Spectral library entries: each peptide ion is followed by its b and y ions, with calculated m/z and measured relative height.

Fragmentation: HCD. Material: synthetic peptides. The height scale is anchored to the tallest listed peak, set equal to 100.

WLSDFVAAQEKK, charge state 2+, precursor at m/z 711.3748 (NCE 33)
ion at 147.113, 16 y1
ion at 275.208, 13 y2
ion at 300.171, 32 b2
ion at 387.203, 7 b3
ion at 404.250, 7 y3
ion at 460.764, 3 y8++
ion at 502.230, 6 b4
ion at 518.277, 2 y9++
ion at 532.309, 9 y4
ion at 561.793, 15 y10++
ion at 603.346, 20 y5
ion at 618.335, 9 y11++
ion at 649.298, 3 b5
ion at 674.383, 42 y6
ion at 748.366, 3 b6
ion at 773.452, 25 y7
ion at 890.441, 1 b8
ion at 920.520, 22 y8
ion at 1018.499, 1 b9
ion at 1035.547, 17 y9
ion at 1122.579, 100 y10
ion at 1235.663, 16 y11
ion at 1275.637, 1 b11

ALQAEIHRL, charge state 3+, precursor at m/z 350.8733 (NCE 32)
ion at 132.102, 3 y1
ion at 185.128, 9 b2
ion at 213.135, 18 y3++
ion at 269.677, 12 y4++
ion at 288.203, 33 y2
ion at 313.187, 5 b3
ion at 334.198, 4 y5++
ion at 369.716, 8 y6++
ion at 425.262, 100 y3
ion at 538.346, 50 y4
ion at 626.351, 4 b6
ion at 667.389, 44 y5
ion at 738.426, 36 y6
ion at 866.484, 2 y7

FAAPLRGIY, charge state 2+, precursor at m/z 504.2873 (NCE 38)
ion at 182.081, 19 y1
ion at 219.113, 100 b2
ion at 290.150, 6 b3
ion at 359.716, 36 y6++
ion at 508.288, 8 y4
ion at 621.372, 17 y5
ion at 713.409, 3 b7
ion at 718.425, 82 y6
ion at 789.462, 51 y7
ion at 860.499, 25 y8

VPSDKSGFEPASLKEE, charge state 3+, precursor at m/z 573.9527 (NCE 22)
ion at 197.128, 12 b2
ion at 387.206, 100 y7++
ion at 405.198, 4 y3
ion at 474.227, 42 b9++
ion at 522.753, 8 b10++
ion at 525.261, 4 y9++
ion at 558.272, 12 b11++
ion at 605.314, 12 y5
ion at 676.351, 8 y6
ion at 762.365, 35 y14++
ion at 773.404, 27 y7
ion at 810.891, 35 y15++
ion at 947.447, 15 b9

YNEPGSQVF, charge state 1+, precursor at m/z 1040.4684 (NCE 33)
ion at 166.086, 7 y1
ion at 265.155, 5 y2
ion at 278.114, 19 b2
ion at 393.213, 4 y3
ion at 407.156, 16 b3
ion at 561.230, 3 b5
ion at 634.320, 100 y6
ion at 648.262, 6 b6
ion at 763.362, 4 y7
ion at 776.321, 13 b7
ion at 875.389, 9 b8

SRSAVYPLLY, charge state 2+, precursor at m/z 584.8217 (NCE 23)
ion at 182.081, 16 y1
ion at 295.165, 36 y2
ion at 332.674, 1 b6++
ion at 381.201, 33 b7++
ion at 437.743, 31 b8++
ion at 494.285, 48 b9++
ion at 501.278, 9 b5
ion at 505.302, 21 y4
ion at 664.341, 35 b6
ion at 668.365, 6 y5
ion at 874.478, 100 b8
ion at 987.562, 25 b9

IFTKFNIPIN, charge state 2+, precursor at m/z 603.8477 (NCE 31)
ion at 133.061, 60 y1
ion at 246.145, 12 y2
ion at 261.160, 22 b2
ion at 343.198, 100 y3
ion at 376.211, 3 b6++
ion at 432.753, 4 b7++
ion at 456.282, 6 y4
ion at 481.279, 11 b8++
ion at 490.302, 4 b4
ion at 570.325, 1 y5
ion at 637.371, 6 b5
ion at 717.393, 3 y6
ion at 751.414, 30 b6
ion at 845.488, 3 y7
ion at 864.498, 72 b7
ion at 946.536, 19 y8
ion at 961.551, 8 b8
ion at 1074.635, 10 b9
ion at 1093.604, 4 y9

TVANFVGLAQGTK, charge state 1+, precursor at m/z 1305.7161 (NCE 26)
ion at 433.241, 23 y4
ion at 504.278, 57 y5
ion at 533.272, 7 b5
ion at 617.362, 19 y6
ion at 632.340, 9 b6
ion at 674.383, 100 y7
ion at 773.452, 24 y8
ion at 802.446, 14 b8
ion at 873.483, 10 b9
ion at 920.520, 14 y9
ion at 1001.541, 12 b10
ion at 1034.563, 12 y10
ion at 1105.600, 23 y11
ion at 1159.611, 9 b12

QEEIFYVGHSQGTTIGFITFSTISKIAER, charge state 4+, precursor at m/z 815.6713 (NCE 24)
ion at 175.119, 1 y1
ion at 258.108, 3 b2
ion at 304.162, 7 y2
ion at 387.151, 2 b3
ion at 626.848, 1 y11++
ion at 784.417, 3 y22+++
ion at 785.435, 6 y14++
ion at 816.494, 100 y7
ion at 817.439, 3 y23+++
ion at 841.977, 1 y15++
ion at 871.794, 9 y24+++
ion at 920.817, 11 y25+++
ion at 958.511, 3 y26+++
ion at 971.536, 2 y18++
ion at 1001.526, 5 y27+++
ion at 1079.081, 1 y20++

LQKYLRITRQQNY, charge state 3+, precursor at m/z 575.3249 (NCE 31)
ion at 182.081, 2 y1
ion at 242.150, 13 b2
ion at 596.333, 6 y9++
ion at 677.865, 26 y10++
ion at 741.912, 100 y11++
ion at 771.947, 2 b12++
ion at 805.942, 26 y12++